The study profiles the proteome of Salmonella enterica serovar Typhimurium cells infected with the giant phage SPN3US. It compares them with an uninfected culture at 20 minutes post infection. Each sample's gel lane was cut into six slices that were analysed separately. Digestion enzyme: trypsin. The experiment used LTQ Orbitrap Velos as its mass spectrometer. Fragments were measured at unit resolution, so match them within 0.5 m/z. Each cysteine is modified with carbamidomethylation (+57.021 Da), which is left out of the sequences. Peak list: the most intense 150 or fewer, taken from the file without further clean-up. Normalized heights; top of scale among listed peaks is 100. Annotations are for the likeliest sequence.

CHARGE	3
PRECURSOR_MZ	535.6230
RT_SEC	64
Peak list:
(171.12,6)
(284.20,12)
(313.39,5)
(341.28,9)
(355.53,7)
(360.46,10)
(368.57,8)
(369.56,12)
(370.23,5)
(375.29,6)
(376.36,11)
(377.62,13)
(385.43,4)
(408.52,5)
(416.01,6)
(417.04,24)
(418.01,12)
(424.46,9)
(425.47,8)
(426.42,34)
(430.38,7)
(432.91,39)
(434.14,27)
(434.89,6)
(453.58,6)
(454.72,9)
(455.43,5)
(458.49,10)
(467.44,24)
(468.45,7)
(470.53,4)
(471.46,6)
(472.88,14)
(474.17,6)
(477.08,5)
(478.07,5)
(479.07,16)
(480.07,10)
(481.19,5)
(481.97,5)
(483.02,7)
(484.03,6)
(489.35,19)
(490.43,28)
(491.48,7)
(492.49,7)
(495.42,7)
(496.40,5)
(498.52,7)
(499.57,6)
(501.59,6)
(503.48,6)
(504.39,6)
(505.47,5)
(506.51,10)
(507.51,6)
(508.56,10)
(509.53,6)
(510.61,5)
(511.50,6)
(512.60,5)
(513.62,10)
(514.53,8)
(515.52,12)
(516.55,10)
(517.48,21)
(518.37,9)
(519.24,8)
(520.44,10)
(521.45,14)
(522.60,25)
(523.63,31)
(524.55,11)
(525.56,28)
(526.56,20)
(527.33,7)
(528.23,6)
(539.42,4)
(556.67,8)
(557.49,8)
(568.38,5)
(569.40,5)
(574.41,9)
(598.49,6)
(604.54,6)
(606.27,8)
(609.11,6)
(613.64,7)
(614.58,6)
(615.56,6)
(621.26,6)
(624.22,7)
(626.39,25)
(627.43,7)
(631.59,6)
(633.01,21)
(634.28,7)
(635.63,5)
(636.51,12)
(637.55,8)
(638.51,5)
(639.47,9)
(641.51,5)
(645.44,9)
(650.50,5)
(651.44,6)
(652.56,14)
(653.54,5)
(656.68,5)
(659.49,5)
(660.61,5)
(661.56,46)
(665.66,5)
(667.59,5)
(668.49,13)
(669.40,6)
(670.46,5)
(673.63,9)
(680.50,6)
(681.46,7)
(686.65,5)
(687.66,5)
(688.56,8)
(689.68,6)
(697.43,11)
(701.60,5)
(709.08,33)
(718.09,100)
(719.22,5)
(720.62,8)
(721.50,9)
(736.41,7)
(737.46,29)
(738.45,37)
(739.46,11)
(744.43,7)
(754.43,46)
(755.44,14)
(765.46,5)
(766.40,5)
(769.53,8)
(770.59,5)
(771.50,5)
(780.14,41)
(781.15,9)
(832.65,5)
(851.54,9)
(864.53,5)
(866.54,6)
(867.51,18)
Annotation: y3 (376.36), y4 (539.42), y5 (626.39), y6 (697.43), y7 (754.43), y8 (867.51), y12^2 (633.01), y13^2 (661.56), y14^2 (718.09), b2 (171.12), b3 (284.20), b4 (341.28), b7 (639.47), b8 (738.45), b9 (851.54), b9^2 (426.42), b10^2 (454.72), b11^2 (490.43), y14-H2O^2 (709.08), y5 iso1 (627.43), b8 iso1 (739.46), y7 iso1 (755.44)
Possible identities:
1. GILGPNSVLGASYTQK (prob. 99%)
Monoisotopic mass: 1603.8570 Da
Matched intensity: 30%
Bonds covered: 10 of 15
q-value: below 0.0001
Observed mass: 1603.847 Da